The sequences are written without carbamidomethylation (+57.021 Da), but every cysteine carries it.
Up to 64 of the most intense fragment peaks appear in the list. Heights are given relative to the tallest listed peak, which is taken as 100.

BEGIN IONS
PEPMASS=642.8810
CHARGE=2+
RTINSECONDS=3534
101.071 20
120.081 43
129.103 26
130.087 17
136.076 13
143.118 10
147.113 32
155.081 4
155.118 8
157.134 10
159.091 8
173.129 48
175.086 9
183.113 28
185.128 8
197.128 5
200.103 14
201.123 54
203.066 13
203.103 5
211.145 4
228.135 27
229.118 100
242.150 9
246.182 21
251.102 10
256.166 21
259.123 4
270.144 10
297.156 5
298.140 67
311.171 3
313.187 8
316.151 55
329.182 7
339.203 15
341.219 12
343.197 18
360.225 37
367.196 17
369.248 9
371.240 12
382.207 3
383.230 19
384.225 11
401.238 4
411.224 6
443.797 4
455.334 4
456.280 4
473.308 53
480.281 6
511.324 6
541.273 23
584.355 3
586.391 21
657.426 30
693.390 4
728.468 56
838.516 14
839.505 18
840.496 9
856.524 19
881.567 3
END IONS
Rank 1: LDSLQAAILNVK (prob. 0.99)
Modified residues: none
Monoisotopic mass: 1283.7449 Da
Error: +2.0 ppm
Share of listed intensity explained: 69%
Bonds covered: 10 of 11
Neutral mass: 1283.747 Da
What each peak is: 101.071 [imm. Q], 129.103 [y1-H2O], 130.087 [y1-NH3], 147.113 [y1], 157.134 [internal-AI-CO], 185.128 [internal-AI], 200.103 [internal-QA], 201.123 [a2], 203.066 [internal-DS], 228.135 [internal-LN], 229.118 [b2], 242.150 [internal-LQ], 246.182 [y2], 256.166 [internal-AAI], 298.140 [b3-H2O], 311.171 [internal-SLQ-H2O], 313.187 [internal-LQA], 316.151 [b3], 329.182 [internal-SLQ], 341.219 [internal-ILN], 343.197 [y3-NH3], 360.225 [y3], 369.248 [internal-AAIL], 384.225 [internal-LQAA], 411.224 [b4-H2O], 456.280 [y4-NH3], 473.308 [y4], 586.391 [y5], 657.426 [y6], 728.468 [y7], 839.505 [y8-NH3], 856.524 [y8]

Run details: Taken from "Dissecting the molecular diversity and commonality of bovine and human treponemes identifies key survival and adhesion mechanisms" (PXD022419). Proteins were subjected to digestion with trypsin. What were the spectra measured on? Q Exactive.